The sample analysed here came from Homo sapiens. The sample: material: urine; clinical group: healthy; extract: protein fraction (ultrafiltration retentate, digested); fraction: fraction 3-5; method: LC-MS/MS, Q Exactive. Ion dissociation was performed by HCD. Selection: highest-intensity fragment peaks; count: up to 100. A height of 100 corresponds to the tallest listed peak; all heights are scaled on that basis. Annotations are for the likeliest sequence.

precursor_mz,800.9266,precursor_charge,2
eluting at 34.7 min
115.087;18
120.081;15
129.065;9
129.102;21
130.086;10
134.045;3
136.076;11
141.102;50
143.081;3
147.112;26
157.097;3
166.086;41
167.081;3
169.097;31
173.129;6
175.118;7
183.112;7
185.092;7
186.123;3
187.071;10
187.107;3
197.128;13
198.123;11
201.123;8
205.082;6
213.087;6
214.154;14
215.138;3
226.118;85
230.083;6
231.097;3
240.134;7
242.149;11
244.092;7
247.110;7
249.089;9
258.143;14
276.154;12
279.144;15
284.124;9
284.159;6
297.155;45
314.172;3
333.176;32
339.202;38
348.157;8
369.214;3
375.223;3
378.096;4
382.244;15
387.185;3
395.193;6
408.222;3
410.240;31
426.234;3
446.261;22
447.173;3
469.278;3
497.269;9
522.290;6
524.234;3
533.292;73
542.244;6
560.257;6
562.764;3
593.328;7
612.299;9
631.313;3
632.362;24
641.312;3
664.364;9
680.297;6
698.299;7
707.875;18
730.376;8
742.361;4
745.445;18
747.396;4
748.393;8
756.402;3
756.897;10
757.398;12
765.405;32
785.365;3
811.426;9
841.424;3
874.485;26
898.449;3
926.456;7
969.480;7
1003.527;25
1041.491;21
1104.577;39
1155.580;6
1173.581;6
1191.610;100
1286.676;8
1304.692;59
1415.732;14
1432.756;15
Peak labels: 147.11 y1, 276.15 y2, 333.18 y3, 446.26 y4, 533.29 y5, 632.36 y6, 745.45 y7, 874.49 y8, 1003.53 y9, 1104.58 y10, 1191.61 y11, 1304.69 y12, 1432.76 y13, 765.41 y14 2+, 169.10 b2, 297.16 b3, 410.24 b4, 497.27 b5, 969.48 b9, 1155.58 b11, 129.10 y1-H2O, 130.09 y1-NH3, 258.14 y2-H2O, 1286.68 y12-H2O, 1415.73 y13-NH3, 707.88 y13-H2O 2+, 756.40 y14-H2O 2+, 756.90 y14-NH3 2+, 279.14 b3-H2O, 141.10 a2, 382.24 a4, 469.28 a5, 173.13 internal LS-CO, 183.11 internal LS-H2O, 187.07 internal GE, 187.11 internal VS, 198.12 internal PQ-CO, 201.12 internal LS, 213.09 internal TE-H2O, 214.15 internal QL-CO, 226.12 internal PQ, 231.10 internal TE, 242.15 internal QL, 339.20 internal PQL, 387.19 internal SLGE, 426.23 internal PQLS, 447.17 internal STEE, 757.40 y14-NH3 2+ 13C
Shortlist:
  APQLSTEELVSLGEK (99%)
PTMs: none; Monoisotopic mass: 1599.8356 Da; Intensity explained: 74%; Protein match: Afamin (AFM, P43652); Residues: 439-453; Protein's organism: Homo sapiens; Residues the ladder does not order: none